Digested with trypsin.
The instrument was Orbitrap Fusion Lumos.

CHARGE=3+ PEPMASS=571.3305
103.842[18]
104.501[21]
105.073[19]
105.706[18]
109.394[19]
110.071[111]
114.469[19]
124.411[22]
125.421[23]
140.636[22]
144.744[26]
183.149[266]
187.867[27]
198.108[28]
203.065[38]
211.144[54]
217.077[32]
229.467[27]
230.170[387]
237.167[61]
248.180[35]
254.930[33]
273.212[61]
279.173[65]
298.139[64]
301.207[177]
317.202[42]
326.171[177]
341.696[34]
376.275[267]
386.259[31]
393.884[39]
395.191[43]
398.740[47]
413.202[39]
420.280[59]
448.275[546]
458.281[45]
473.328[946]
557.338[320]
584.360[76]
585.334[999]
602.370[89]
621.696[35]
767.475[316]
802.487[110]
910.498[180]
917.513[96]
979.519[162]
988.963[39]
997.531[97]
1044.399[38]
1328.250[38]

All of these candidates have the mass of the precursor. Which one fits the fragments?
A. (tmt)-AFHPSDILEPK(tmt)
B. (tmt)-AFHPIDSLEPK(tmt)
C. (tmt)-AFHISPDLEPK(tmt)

Choice B ((tmt)-AFHPIDSLEPK(tmt)).

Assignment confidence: 0.99
Annotated peaks:
m/z 376.275: y1
m/z 473.328: y2
m/z 237.167: y2++
m/z 602.370: y3
m/z 802.487: y5
m/z 917.513: y6
m/z 301.207: b1
m/z 448.275: b2
m/z 585.334: b3
m/z 341.696: b4++
m/z 910.498: b6
m/z 997.531: b7
m/z 584.360: y3-H2O
m/z 979.519: b7-H2O
m/z 273.212: a1
m/z 420.280: a2
m/z 557.338: a3
m/z 183.149: internal PI-CO
m/z 203.065: internal DS
m/z 211.144: internal PI
m/z 326.171: internal PID
m/z 413.202: internal PIDS
m/z 110.071: Imm-H
m/z 230.170: whole tag